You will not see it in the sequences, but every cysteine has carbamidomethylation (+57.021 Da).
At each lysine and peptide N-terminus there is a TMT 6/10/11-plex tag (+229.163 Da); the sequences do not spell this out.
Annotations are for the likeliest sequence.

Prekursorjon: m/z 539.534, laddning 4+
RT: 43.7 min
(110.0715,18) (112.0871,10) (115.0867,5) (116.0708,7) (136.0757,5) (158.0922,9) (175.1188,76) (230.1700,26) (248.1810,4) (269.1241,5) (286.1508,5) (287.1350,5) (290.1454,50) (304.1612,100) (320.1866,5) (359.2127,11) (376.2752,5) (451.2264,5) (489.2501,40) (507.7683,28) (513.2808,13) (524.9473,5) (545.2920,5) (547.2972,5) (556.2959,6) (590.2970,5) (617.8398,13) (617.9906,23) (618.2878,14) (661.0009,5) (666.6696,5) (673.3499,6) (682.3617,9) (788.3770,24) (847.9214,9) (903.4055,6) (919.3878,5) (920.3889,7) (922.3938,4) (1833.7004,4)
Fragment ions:
y1 175.1188
y2 304.1612
y10(3+) 513.2808
y11(3+) 556.2959
b3 489.2501
b4 618.2878
b10(3+) 547.2972
b12(3+) 617.9906
b13(3+) 661.0009
y1-NH3 158.0922
y2-H2O 286.1508
y2-NH3 287.1350
a4 590.2970
immonium H 110.0715
immonium R-NH3 112.0871
tag ion 230.1700
Rank 1: SGDEHREELKPDER
Certainty: 0.90
Chemical formula: C84[13C]8H149N25[15N]2O32
Intensity explained: 61%
From protein: Semaphorin-3D (Sema3d, Q8BH34)
Organism: Mus musculus
Neutral mass: 2154.107 Da

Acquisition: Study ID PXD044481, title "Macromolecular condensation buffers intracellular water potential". Sample: Mus musculus. Experimental condition: material: primary lung fibroblasts; tmt channels: control, hypoosmotic, hyperosmotic, low temperature, high temperature (duplicates) mixed in one run. The peptides come from proteins digested with trypsin. Acquisition: HCD on Q Exactive.